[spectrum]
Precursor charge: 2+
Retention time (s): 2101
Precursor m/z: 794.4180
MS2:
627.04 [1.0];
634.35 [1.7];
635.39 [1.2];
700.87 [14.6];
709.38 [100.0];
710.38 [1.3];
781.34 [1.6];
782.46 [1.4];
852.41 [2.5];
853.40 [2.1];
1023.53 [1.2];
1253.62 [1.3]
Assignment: AVPPYESAEVLAWR
Chance of being right: 0.60
Observed mass: 1586.821 Da
Peak assignments:
709.38 y12²⁺

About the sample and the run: The sample was prepared from Mycobacterium tuberculosis variant bovis BCG. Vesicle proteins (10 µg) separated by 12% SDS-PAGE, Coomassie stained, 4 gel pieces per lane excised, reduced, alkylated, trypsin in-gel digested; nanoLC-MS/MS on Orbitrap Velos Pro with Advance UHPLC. For digestion, trypsin was used. Recorded on LTQ Orbitrap Velos Pro. The fragment scans are low resolution (about ±0.5 m/z).